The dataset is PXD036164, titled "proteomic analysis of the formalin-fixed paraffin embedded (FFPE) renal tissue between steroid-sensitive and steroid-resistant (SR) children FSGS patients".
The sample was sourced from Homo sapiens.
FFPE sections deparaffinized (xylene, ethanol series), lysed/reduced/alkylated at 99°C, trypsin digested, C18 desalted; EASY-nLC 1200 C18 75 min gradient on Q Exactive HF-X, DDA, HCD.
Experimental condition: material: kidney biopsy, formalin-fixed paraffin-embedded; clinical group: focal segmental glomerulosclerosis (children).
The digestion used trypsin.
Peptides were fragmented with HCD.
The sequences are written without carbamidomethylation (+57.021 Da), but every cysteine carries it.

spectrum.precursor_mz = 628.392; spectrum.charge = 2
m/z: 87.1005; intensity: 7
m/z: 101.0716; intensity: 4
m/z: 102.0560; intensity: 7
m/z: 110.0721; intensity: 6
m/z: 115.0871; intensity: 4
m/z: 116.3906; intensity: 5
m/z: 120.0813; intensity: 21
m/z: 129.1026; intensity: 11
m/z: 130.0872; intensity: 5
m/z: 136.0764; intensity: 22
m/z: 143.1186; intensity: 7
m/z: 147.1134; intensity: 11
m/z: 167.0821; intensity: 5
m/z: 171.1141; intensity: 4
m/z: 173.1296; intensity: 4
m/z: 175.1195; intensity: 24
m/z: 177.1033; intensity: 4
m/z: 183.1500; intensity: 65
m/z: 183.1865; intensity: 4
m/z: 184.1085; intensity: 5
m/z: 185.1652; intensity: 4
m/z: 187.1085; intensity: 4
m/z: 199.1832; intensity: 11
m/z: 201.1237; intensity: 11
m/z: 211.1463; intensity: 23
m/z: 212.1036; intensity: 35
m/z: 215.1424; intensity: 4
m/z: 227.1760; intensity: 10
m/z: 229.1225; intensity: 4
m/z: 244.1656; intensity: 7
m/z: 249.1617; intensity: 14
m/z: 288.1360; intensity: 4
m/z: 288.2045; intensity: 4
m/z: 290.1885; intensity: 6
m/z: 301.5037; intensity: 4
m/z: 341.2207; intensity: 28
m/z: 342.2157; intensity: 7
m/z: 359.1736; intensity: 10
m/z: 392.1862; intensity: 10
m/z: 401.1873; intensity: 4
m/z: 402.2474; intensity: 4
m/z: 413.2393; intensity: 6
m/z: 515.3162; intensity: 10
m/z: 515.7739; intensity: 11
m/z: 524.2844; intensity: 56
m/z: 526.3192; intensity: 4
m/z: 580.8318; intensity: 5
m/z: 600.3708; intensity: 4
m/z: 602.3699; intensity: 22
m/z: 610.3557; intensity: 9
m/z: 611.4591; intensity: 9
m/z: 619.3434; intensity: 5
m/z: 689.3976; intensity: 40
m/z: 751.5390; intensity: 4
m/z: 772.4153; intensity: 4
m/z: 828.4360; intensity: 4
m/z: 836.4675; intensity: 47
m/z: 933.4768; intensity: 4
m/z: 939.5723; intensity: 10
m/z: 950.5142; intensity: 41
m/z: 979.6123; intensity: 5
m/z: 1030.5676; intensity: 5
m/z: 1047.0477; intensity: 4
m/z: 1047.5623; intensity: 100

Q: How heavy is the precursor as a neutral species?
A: Mass (neutral) 1254.769 Da, computed as (m/z − 1.00728) × 2.

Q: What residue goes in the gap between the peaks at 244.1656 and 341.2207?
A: Here the gap is 97.0551, a match for proline (P) with its residue mass of 97.0528.

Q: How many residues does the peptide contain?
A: Peptide length = 11 residues.

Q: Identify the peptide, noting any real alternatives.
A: LYDILALLPPK
P(correct): 0.98

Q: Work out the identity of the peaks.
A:
* 129.10 = y1-H2O+
* 130.09 = y1-NH3+
* 136.08 = imm Y
* 147.11 = y1+
* 244.17 = y2+
* 249.16 = a2+
* 341.22 = y3+
* 392.19 = b3+
* 689.40 = b6+
* 979.61 = y9+

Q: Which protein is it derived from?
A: HEAT repeat-containing protein 5B (HEATR5B, Q9P2D3), residues 673 to 683.

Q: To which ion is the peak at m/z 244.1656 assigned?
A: That peak, m/z 244.1656, is y2+: the last 2 residues (PK), charge 1+.

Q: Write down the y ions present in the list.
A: y1, y2, y3 and y9.